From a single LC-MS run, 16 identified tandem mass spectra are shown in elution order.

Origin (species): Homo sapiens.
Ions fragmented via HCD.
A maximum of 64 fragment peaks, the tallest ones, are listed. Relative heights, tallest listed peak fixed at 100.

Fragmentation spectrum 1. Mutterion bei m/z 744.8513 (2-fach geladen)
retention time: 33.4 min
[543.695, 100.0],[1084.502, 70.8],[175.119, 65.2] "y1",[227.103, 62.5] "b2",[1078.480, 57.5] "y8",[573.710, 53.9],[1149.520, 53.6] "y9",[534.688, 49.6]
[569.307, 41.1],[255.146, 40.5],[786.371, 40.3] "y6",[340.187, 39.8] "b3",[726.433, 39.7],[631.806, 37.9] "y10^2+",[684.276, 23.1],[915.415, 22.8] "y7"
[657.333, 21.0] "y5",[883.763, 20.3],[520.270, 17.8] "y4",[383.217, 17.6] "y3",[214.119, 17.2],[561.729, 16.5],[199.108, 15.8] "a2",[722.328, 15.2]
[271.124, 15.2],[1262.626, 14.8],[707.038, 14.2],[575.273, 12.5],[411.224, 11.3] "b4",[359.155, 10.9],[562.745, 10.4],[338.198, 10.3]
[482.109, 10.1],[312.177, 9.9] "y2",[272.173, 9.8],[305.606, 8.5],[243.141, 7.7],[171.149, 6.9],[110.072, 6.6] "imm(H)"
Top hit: PELAYEEHHAHR
Reliability: very strong

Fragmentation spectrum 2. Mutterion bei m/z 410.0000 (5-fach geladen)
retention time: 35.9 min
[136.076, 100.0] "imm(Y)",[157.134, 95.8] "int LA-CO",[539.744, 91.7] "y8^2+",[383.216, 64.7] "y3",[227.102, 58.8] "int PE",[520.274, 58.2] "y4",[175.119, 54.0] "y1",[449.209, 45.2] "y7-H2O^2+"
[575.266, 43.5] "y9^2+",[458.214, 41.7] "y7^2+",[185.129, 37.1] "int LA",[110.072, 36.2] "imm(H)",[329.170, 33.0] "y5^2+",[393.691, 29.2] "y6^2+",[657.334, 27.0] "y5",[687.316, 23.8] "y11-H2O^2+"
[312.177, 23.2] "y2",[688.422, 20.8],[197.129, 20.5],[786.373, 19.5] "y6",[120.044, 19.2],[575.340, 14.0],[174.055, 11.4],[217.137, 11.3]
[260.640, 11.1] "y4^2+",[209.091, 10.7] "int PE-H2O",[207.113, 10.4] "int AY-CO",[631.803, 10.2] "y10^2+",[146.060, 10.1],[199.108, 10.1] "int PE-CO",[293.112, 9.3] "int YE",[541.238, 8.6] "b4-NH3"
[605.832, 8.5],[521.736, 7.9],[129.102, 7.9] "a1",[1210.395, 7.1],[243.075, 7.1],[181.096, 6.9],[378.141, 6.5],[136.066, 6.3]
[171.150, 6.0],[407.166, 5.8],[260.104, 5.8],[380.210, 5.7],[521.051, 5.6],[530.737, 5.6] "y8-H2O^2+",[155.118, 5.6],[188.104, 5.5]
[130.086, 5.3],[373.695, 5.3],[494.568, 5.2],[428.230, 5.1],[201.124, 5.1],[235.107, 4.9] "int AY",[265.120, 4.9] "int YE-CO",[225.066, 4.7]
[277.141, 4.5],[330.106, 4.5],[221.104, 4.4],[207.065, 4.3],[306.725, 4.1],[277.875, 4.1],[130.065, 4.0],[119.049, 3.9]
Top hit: (carb)-IWSQPELAYEEHHAHR
Reliability: strong

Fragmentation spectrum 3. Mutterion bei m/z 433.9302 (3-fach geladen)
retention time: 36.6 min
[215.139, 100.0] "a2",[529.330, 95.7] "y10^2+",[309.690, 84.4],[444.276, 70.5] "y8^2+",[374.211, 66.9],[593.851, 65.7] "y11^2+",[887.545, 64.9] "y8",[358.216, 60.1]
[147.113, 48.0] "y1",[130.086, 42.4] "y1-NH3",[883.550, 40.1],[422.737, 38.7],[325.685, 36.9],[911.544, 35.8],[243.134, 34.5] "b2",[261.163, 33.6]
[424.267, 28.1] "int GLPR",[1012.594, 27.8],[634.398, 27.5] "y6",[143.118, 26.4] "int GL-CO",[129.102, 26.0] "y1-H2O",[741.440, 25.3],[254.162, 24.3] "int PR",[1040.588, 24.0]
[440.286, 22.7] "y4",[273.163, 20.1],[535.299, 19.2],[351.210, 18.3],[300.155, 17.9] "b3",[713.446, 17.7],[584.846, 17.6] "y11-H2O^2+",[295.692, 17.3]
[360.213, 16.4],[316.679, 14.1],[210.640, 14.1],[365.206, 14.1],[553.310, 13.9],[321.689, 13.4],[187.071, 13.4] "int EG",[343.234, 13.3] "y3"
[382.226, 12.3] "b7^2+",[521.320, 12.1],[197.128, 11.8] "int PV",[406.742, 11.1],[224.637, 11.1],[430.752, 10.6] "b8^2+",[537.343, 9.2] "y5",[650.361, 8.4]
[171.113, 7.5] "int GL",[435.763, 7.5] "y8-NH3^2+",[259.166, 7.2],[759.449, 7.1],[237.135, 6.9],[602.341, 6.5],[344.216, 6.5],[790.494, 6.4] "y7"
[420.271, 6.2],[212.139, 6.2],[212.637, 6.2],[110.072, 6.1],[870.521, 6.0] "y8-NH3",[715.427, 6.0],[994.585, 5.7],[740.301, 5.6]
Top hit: LEGLPRPPPPVK
Reliability: very strong

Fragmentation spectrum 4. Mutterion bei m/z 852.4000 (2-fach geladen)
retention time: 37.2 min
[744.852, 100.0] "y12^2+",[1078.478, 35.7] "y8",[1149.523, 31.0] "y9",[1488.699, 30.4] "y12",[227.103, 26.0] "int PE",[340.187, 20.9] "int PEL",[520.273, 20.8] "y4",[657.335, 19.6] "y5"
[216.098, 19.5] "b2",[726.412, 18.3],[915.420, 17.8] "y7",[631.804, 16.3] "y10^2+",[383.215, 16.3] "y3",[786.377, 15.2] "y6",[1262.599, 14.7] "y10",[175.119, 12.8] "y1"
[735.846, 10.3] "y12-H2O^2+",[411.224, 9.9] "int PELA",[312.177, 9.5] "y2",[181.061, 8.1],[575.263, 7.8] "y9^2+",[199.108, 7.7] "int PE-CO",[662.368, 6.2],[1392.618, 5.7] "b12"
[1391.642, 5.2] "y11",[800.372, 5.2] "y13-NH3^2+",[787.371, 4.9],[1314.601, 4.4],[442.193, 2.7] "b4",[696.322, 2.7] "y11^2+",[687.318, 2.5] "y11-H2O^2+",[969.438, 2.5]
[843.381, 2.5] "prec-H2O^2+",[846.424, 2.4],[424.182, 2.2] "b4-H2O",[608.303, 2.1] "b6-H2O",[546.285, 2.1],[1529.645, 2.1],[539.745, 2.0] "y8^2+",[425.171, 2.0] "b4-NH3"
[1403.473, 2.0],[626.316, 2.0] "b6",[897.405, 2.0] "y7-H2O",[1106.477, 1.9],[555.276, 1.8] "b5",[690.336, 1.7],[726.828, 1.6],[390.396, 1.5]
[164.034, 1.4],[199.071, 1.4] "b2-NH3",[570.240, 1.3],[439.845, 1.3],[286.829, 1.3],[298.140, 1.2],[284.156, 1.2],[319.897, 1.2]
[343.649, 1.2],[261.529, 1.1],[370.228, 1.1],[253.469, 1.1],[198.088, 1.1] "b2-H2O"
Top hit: SQPELAYEEHHAHR
Reliability: very strong

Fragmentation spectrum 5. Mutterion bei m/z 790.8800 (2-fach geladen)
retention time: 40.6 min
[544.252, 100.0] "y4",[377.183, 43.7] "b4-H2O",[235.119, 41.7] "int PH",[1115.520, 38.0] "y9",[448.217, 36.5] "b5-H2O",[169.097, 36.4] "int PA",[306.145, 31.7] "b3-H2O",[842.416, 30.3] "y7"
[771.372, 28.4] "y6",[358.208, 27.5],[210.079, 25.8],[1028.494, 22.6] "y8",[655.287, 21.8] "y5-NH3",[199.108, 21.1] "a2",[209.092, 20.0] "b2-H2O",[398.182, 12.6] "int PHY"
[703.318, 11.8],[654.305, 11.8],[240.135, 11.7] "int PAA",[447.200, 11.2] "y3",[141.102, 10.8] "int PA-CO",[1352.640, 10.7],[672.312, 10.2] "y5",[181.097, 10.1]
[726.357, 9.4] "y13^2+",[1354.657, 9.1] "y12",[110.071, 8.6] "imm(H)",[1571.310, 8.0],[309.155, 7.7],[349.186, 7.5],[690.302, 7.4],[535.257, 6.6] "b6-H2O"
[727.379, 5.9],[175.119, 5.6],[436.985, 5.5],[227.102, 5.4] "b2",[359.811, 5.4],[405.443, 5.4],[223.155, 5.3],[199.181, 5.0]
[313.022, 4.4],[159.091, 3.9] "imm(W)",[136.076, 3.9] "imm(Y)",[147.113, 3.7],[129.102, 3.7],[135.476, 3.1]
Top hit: EPPAASWAVQPHYQ
Reliability: very strong

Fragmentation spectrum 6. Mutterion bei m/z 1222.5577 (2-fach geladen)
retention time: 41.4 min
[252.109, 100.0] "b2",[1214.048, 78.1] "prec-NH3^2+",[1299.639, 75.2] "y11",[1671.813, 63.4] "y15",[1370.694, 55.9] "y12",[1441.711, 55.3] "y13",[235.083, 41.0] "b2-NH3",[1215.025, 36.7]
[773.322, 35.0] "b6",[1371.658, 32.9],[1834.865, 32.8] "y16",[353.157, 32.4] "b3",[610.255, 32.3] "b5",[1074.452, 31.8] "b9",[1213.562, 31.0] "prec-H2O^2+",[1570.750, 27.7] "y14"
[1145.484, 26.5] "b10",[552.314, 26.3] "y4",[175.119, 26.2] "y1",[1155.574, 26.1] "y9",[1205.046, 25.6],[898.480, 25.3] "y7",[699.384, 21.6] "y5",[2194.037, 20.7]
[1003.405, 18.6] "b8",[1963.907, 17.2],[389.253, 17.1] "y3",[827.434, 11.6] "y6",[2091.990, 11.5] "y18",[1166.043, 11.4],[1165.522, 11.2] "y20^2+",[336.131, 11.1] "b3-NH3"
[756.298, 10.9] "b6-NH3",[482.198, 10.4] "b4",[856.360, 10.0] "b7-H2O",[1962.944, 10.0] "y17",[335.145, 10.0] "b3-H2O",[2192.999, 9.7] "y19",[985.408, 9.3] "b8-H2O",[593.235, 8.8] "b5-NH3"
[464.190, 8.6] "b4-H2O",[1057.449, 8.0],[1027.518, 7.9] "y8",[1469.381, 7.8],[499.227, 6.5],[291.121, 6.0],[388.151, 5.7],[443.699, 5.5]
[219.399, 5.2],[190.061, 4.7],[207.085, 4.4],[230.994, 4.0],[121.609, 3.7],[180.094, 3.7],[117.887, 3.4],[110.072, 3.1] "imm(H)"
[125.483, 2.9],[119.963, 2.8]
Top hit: NHTEQYTEAAGSQEAQFYTLR
Reliability: very strong

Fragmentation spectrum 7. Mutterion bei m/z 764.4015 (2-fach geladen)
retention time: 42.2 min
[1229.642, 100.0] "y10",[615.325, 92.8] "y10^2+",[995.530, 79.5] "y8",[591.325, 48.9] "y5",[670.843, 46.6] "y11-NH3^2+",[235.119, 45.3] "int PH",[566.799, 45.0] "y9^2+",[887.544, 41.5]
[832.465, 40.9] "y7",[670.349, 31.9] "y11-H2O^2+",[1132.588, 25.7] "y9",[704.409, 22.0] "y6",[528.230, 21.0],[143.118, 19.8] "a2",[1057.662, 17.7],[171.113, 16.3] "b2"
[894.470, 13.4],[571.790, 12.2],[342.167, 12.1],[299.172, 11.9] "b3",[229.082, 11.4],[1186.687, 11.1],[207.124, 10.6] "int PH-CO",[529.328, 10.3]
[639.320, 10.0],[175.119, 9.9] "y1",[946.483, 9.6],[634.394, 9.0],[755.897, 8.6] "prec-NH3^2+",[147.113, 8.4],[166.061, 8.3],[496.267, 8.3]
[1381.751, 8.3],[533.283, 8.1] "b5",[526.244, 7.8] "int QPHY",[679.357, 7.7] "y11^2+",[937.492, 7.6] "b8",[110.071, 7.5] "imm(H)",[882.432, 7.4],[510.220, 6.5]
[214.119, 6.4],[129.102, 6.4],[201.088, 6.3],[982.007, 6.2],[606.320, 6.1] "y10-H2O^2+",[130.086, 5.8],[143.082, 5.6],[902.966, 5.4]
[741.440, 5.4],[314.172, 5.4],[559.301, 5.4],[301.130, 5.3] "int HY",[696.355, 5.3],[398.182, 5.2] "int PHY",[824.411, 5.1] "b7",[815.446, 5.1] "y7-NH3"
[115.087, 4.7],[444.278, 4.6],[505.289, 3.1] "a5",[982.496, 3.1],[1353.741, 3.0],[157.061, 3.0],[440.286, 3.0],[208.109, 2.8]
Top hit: AVQPHYQLPTAFR
Reliability: strong

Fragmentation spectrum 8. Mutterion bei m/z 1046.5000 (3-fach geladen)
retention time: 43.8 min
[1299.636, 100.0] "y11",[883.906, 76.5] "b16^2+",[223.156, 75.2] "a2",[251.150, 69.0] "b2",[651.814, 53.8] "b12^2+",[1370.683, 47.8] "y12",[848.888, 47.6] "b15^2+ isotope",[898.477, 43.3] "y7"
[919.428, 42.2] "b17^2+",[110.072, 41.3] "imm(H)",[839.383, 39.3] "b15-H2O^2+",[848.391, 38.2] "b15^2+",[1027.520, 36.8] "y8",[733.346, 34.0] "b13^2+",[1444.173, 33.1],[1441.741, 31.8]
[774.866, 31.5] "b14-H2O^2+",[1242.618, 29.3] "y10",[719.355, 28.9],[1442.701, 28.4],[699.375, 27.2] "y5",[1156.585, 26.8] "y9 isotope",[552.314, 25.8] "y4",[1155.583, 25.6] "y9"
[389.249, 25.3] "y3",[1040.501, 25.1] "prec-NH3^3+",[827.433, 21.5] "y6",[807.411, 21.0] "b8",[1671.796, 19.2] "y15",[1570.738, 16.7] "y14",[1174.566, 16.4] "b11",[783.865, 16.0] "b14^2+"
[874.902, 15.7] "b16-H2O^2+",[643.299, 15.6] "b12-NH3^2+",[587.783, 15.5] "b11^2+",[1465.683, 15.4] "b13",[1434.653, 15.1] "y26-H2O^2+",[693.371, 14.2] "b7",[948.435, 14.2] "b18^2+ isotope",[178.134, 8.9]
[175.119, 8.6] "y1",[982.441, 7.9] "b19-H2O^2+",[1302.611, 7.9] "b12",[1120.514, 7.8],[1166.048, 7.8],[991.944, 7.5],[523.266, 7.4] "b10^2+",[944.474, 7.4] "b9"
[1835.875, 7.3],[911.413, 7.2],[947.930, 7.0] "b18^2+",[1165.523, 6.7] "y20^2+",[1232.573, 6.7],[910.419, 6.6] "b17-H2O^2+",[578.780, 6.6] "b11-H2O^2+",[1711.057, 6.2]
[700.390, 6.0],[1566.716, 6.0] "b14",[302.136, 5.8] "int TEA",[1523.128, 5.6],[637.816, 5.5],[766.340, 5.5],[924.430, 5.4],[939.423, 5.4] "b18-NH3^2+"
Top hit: HIGSNALNHTEQYTEAAGSQEAQFYTLR via the M+1 peak
Reliability: strong

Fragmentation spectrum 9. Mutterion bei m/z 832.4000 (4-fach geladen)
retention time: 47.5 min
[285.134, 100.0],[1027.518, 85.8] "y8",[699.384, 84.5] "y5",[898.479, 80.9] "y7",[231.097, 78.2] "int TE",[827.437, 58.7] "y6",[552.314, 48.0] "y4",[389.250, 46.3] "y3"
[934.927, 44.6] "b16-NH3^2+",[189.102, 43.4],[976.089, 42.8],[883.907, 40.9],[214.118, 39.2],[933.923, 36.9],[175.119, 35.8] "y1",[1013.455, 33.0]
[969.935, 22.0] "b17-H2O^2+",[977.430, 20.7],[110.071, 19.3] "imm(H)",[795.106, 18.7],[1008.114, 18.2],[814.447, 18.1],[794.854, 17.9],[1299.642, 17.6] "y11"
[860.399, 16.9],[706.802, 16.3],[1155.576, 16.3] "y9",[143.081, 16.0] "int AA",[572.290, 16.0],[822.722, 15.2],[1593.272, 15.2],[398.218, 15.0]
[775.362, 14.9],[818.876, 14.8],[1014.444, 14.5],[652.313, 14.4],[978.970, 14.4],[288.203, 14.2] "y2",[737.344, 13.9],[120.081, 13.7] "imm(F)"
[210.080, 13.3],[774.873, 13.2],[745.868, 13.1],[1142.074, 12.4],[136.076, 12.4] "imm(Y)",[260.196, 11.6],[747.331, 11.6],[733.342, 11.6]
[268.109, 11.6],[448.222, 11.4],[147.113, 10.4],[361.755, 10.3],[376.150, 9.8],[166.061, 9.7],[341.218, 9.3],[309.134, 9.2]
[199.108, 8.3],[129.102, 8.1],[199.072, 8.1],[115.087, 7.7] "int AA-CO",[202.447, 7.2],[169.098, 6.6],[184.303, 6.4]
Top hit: (carb)-FHIGSNALNHTEQYTEAAGSQEAQFYTLR
Reliability: strong

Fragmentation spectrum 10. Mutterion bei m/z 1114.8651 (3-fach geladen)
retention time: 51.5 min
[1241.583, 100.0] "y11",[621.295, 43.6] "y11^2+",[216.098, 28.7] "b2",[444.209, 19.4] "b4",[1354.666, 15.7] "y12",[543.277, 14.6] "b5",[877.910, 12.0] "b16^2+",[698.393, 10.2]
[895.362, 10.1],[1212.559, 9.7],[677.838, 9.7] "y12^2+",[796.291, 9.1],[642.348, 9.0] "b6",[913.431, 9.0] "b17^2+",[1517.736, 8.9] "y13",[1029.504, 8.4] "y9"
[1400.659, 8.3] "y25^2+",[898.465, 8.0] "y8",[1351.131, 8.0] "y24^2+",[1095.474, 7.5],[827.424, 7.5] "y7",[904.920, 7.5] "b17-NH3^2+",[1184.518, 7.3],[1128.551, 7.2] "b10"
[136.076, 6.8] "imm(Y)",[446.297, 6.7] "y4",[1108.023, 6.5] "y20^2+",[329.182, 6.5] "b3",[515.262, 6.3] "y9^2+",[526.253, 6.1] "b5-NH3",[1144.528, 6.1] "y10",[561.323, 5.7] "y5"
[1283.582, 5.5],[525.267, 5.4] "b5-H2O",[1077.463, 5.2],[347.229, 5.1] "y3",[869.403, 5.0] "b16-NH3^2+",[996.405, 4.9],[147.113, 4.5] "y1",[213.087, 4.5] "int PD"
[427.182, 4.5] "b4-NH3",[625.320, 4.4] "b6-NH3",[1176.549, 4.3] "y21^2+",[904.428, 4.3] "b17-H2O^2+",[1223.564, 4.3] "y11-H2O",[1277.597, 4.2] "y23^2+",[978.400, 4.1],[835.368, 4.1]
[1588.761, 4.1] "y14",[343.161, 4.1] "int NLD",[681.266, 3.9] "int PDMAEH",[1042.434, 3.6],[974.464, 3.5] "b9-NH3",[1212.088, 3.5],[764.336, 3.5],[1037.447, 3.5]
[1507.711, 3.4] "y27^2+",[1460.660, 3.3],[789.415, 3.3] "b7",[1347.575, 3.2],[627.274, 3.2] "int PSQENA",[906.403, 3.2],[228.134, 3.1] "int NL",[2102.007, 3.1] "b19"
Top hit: TNLDVVFMAHPSQENAAYLPDMAEHDVTVK
Reliability: very strong

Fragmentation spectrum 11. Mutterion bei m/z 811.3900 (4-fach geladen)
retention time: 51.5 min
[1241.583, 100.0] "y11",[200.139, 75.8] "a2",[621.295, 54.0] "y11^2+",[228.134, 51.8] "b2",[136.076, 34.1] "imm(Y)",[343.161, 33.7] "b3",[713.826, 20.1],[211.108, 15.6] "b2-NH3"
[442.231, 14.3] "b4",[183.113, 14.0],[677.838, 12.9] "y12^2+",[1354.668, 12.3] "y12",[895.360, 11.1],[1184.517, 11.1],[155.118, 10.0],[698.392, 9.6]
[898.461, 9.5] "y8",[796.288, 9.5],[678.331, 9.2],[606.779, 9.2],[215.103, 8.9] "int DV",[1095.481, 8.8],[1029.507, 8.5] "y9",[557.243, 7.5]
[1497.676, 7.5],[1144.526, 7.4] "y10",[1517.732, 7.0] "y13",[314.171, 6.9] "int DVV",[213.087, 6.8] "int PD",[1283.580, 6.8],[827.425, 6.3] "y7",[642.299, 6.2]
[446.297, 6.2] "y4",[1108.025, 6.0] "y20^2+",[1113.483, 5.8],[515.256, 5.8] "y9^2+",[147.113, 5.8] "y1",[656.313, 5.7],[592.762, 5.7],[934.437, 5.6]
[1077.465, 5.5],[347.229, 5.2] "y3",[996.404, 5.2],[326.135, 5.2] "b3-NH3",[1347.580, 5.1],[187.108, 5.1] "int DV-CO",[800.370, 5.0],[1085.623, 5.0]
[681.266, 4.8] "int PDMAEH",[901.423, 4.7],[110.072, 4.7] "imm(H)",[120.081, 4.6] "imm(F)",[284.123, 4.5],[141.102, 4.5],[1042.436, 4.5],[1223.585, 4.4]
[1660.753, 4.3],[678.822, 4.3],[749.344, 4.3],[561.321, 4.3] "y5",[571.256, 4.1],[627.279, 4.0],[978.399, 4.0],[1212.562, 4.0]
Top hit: NLDVVFMAHPSQENAAYLPDMAEHDVTVK via the M+1 peak
Reliability: strong

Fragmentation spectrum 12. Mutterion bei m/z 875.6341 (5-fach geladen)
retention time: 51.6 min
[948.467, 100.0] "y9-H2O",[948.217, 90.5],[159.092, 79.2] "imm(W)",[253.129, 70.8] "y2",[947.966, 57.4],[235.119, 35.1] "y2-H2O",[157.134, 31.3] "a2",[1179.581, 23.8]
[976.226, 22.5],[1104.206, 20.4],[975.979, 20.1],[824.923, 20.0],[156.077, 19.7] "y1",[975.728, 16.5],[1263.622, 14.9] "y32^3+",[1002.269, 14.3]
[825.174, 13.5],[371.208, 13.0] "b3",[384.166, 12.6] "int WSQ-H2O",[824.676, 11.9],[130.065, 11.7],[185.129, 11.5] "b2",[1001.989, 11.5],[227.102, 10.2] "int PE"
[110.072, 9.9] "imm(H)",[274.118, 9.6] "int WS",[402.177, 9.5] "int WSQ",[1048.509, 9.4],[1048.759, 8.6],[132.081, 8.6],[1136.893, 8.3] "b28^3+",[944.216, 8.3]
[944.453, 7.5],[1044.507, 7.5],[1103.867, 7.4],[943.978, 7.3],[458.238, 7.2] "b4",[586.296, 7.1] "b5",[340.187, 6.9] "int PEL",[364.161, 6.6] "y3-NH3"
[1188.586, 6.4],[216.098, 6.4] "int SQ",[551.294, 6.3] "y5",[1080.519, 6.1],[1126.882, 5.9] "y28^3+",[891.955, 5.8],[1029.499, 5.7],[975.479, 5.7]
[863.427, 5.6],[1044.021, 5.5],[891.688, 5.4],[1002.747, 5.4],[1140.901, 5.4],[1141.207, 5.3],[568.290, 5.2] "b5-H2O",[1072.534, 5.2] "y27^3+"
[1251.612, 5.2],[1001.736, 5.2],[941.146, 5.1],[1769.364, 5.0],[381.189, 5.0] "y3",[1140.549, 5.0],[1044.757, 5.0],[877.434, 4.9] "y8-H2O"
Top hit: AIWSQPELAYEEHHAHRVLTHFFEREPPAASWAVQPH
Reliability: strong

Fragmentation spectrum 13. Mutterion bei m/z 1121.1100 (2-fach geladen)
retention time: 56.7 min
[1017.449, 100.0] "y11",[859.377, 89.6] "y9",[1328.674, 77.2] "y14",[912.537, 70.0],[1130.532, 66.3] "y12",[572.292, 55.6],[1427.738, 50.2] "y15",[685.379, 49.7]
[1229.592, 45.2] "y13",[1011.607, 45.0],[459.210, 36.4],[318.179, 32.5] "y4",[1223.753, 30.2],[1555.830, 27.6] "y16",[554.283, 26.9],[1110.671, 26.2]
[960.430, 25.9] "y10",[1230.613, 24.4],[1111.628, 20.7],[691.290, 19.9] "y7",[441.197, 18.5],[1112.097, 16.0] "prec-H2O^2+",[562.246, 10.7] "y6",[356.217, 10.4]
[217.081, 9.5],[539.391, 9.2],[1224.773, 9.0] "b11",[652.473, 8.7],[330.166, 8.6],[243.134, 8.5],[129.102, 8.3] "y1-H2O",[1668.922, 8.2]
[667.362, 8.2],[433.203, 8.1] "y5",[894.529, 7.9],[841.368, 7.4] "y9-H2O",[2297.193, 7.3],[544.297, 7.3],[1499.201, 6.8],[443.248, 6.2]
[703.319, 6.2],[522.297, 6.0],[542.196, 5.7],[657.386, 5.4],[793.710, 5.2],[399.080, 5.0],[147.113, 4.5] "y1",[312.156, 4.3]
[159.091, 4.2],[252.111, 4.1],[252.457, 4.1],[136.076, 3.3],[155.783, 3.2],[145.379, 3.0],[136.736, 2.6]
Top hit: (ac)-RPPPPVKVVVLGTPAEEDGGGK
Reliability: strong

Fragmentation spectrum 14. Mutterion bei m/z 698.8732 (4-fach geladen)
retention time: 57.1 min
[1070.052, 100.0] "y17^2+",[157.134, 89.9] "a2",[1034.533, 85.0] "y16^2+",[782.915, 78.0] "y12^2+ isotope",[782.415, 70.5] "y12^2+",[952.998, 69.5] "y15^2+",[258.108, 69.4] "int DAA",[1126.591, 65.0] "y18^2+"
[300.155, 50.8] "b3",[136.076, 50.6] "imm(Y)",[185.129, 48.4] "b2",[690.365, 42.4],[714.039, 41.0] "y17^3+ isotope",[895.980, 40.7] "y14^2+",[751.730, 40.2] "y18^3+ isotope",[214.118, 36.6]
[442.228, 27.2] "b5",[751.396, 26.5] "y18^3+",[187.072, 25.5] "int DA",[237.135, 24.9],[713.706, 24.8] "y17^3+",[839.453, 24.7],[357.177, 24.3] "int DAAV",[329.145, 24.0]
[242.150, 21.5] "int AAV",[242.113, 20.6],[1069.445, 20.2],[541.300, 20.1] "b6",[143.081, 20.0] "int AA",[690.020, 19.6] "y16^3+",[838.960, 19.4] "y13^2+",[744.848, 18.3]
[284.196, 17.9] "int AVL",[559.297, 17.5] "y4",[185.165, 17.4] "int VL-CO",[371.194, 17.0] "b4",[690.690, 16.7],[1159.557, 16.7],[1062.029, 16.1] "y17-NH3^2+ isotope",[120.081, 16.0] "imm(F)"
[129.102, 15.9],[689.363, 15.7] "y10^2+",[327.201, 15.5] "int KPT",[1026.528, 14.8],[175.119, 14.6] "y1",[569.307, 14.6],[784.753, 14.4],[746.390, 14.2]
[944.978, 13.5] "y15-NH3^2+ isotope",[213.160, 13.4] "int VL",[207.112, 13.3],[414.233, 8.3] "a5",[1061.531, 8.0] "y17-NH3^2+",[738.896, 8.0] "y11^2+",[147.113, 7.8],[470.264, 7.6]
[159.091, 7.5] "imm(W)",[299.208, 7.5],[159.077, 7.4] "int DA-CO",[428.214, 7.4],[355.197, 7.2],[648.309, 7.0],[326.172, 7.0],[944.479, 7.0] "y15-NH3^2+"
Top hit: ALDAAVLAYNNLSVFRQQMKPTWR
Reliability: very strong

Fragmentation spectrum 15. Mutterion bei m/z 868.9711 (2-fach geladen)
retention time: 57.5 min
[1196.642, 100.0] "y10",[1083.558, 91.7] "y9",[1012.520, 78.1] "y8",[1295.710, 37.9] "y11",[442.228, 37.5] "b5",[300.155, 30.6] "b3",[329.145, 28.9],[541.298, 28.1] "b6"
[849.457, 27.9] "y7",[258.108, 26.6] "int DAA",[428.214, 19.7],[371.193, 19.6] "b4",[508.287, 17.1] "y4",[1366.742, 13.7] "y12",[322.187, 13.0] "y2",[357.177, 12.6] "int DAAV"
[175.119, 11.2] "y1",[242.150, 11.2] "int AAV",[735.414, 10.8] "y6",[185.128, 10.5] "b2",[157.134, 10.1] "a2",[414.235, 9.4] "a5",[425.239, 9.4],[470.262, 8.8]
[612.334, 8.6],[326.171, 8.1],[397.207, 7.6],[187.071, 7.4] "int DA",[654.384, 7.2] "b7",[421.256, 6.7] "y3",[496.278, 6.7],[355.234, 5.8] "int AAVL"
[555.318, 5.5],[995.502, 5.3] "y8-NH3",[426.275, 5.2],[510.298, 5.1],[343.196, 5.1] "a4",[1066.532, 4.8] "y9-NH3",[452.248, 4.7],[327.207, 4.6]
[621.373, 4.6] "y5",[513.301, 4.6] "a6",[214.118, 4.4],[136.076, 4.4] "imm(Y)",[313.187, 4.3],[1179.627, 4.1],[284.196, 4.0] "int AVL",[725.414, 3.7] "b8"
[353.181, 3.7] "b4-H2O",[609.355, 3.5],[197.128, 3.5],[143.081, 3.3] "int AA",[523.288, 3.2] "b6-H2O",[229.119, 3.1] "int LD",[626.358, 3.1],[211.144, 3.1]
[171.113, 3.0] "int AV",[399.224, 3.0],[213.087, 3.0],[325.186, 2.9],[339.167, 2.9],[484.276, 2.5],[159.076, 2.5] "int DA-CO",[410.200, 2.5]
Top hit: ALDAAVLAYNNLSVFR
Reliability: very strong

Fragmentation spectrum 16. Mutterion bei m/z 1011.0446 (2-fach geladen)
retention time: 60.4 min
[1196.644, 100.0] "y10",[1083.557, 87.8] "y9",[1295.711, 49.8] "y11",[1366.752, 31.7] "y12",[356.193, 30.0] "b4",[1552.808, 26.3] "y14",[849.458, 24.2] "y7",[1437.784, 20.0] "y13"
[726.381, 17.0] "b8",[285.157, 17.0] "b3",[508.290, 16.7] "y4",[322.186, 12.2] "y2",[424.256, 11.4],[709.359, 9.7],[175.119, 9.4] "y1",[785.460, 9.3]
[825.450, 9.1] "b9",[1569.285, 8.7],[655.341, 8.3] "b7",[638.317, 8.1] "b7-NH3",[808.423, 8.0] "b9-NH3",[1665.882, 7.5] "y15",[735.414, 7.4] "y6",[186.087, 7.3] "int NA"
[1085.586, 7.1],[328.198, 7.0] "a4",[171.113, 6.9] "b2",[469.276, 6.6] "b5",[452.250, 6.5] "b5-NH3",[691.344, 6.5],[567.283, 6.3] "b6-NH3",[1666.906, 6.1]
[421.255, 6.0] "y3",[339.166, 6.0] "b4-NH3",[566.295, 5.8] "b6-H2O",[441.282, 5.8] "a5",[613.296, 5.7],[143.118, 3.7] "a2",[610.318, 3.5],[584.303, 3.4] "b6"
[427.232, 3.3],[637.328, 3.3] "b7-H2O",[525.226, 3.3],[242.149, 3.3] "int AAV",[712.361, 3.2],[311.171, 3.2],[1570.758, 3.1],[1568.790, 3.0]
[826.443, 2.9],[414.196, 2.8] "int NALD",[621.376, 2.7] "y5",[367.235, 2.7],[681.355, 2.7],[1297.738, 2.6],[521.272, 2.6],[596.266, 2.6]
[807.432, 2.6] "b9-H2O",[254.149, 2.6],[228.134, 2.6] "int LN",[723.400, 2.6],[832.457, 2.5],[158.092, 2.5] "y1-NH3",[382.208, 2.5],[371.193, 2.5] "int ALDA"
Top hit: GLNALDAAVLAYNNLSVFR
Reliability: very strong